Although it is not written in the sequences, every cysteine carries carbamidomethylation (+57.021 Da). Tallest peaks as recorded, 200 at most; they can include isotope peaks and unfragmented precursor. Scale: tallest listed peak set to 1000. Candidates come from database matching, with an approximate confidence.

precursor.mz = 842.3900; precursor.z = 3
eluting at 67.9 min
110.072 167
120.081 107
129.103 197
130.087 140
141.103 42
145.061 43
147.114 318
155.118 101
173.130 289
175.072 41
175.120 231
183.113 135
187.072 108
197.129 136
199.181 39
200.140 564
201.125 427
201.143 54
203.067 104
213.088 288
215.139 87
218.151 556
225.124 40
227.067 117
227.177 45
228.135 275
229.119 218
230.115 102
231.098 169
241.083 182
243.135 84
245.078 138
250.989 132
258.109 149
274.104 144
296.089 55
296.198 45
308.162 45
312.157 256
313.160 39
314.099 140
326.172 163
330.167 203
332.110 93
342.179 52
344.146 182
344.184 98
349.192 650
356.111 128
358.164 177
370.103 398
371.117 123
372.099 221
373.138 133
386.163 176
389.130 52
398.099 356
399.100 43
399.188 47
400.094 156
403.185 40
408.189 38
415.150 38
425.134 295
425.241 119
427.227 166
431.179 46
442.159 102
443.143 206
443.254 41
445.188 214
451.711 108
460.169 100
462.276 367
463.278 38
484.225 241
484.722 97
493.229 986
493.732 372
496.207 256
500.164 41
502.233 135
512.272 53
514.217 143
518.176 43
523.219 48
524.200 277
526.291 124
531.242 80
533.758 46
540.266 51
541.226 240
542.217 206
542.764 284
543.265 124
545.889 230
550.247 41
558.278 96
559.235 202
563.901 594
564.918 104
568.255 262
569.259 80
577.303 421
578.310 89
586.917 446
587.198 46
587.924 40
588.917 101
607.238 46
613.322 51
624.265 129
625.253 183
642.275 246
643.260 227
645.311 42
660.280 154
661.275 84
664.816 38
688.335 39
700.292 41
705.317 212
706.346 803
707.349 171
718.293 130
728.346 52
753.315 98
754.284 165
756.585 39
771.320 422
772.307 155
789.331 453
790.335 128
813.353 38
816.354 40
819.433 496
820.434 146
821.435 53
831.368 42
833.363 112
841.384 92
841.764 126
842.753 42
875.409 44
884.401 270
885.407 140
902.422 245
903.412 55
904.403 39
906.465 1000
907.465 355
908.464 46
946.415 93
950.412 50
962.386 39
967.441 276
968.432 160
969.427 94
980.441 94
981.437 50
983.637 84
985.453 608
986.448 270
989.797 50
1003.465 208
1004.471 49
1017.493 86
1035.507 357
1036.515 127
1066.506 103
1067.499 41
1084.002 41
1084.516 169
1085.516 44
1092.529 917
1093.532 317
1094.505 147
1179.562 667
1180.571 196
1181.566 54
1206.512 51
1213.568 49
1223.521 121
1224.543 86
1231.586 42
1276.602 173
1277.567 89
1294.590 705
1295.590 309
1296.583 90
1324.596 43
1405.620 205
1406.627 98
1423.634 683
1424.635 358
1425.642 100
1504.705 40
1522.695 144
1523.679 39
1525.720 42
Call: QEDSVTELTVEDSGESLEDLMAK 0.99
Mods: none | Molecular formula: C103H169N25O46S | Calculated mass: 2524.1374 Da | Error: +4.3 ppm | Explained intensity: 61% | Protein's organism: Homo sapiens | Neutral mass: 2524.148 Da
Ions assigned: 129.10: y(1)-H2O, 130.09: y(1)-NH3, 145.06: internal SG, 147.11: y(1), 175.07: internal DS-CO, 187.07: internal GE, 197.13: internal LT-H2O, 200.14: y(2)-H2O, 201.13: y(2)-NH3, 201.14: y(2)-H2O M+1, 203.07: internal DS, 213.09: internal TE-H2O, 215.14: internal LT, 218.15: y(2), 225.12: internal EL-H2O, 227.07: internal ED-H2O, 229.12: internal VE, 230.12: a(2), 231.10: internal TE, 241.08: b(2)-NH3, 243.14: internal EL, 245.08: internal ED, 258.11: b(2), 274.10: internal SGE, 312.16: internal VTE-H2O, 313.16: internal VTE-H2O M+1, 314.10: internal EDS-H2O, 326.17: internal TEL-H2O, 330.17: internal VTE, 332.11: internal EDS, 344.15: internal VED, 344.18: internal TEL, 349.19: y(3), 356.11: b(3)-NH3, 358.16: internal LED, 373.14: b(3), 389.13: internal EDSG, 403.19: internal DSVT, 431.18: internal EDSV, 442.16: b(4)-H2O, 443.14: b(4)-NH3, 443.25: internal VTEL, 460.17: b(4), 462.28: y(4), 463.28: y(4) M+1, 531.24: a(5), 541.23: b(5)-H2O, 542.22: b(5)-NH3, 559.24: b(5), 577.30: y(5), 578.31: y(5) M+1, 642.28: b(6)-H2O, 643.26: b(6)-NH3, 660.28: b(6), 688.34: y(6)-H2O, 706.35: y(6), 707.35: y(6) M+1, 771.32: b(7)-H2O, 772.31: b(7)-NH3, 789.33: b(7), 790.34: b(7) M+1, 819.43: y(7), 820.43: y(7) M+1, 821.44: y(7) M+2, 884.40: b(8)-H2O, 885.41: b(8)-H2O M+1, 902.42: b(8), 906.47: y(8), 907.47: y(8) M+1, 908.46: y(8) M+2, 985.45: b(9)-H2O, 986.45: b(9)-H2O M+1, 1003.47: b(9), 1004.47: b(9) M+1, 1017.49: y(9)-H2O, 1035.51: y(9), 1036.52: y(9) M+1, 1084.52: b(10)-H2O, 1085.52: b(10)-H2O M+1, 1092.53: y(10), 1093.53: y(10) M+1, 1179.56: y(11), 1180.57: y(11) M+1, 1181.57: y(11) M+2, 1213.57: b(11)-H2O, 1277.57: y(12)-NH3, 1294.59: y(12), 1295.59: y(12) M+1, 1296.58: y(12) M+2, 1405.62: y(13)-H2O, 1406.63: y(13)-H2O M+1, 1423.63: y(13), 1424.64: y(13) M+1, 1425.64: y(13) M+2, 1522.70: y(14)

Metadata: The sample was taken from Homo sapiens. The digest was prepared with trypsin. The fragmentation method was HCD.